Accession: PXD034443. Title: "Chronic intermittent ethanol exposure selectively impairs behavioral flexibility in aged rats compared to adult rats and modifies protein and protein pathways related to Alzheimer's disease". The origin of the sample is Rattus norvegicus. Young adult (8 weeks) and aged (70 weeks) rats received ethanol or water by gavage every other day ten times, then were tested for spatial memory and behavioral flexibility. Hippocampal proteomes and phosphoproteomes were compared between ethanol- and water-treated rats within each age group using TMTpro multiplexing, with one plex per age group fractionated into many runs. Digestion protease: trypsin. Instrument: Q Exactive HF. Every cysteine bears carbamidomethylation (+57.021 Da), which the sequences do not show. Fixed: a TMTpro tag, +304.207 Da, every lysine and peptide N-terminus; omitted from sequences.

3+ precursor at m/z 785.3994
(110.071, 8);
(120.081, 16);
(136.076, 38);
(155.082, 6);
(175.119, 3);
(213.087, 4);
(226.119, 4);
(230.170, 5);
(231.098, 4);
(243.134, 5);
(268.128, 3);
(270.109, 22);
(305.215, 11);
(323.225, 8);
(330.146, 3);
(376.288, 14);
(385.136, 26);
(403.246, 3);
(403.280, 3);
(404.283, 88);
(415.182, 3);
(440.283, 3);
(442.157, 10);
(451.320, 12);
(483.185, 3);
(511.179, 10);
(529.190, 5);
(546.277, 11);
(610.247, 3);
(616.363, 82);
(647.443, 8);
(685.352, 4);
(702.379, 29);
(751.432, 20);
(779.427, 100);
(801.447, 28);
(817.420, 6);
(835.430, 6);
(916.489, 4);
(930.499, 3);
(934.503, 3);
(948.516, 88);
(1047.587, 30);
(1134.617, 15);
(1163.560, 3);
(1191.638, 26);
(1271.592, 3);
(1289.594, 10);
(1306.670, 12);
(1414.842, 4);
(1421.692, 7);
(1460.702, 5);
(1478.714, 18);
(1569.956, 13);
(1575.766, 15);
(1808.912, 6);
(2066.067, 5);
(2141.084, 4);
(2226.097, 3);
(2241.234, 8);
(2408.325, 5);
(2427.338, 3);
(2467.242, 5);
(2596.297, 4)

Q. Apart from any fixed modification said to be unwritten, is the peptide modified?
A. Negative.

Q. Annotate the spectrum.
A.
  546.277 y5
  702.379 y6
  801.447 y7
  948.516 y8
  1047.587 y9
  1134.617 y10
  1191.638 y11
  1306.670 y12
  1421.692 y13
  1478.714 y14
  1575.766 y15
  404.283 b1
  616.363 b3
  779.427 b4
  1163.560 b8
  1808.912 b14
  243.134 y2-H2O
  685.352 y6-NH3
  930.499 y8-H2O
  1460.702 y14-H2O
  1289.594 b10-H2O
  376.288 a1
  751.432 a4
  155.082 PG internal
  213.087 PD internal
  231.098 TE internal
  270.109 PGD internal
  385.136 PGDD internal
  403.246 FVR internal
  415.182 PSTE internal
  442.157 PGDDG internal
  529.190 PGDDGS internal
  120.081 imm(F)
  136.076 imm(Y)
  305.215 intact tag

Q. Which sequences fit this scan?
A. VPDYPGDDGSVFVRPSTEL
Confidence: 99%

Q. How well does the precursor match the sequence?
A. The error is +0.1 ppm, given a calculated m/z of 785.3994.